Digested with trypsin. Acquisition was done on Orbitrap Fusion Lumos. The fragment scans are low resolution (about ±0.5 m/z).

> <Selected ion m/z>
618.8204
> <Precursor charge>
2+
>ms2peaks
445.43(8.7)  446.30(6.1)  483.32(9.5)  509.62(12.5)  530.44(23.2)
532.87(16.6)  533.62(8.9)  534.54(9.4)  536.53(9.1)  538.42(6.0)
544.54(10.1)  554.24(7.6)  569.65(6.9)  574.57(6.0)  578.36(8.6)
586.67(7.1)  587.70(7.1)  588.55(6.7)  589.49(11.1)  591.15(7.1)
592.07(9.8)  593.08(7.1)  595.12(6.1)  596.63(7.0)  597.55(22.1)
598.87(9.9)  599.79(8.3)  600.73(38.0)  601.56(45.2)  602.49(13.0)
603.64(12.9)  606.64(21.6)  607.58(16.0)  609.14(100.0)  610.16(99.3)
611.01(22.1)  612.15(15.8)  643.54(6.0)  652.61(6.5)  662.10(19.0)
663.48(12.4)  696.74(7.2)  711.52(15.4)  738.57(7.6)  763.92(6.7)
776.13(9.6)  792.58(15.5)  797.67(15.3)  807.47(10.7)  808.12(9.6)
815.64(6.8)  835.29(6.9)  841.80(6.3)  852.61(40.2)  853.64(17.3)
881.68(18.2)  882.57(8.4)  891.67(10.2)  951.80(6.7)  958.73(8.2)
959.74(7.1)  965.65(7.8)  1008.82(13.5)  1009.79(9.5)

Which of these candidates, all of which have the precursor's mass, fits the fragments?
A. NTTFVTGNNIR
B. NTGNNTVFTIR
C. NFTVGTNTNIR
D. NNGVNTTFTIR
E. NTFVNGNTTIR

Select D (NNGVNTTFTIR).

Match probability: 99%
Ions assigned: y7 (852.61); b6 (600.73); y7 isotope (853.64); y9 (1008.82); y9 isotope (1009.79); y4 (536.53); y6 (738.57); y8 (951.80)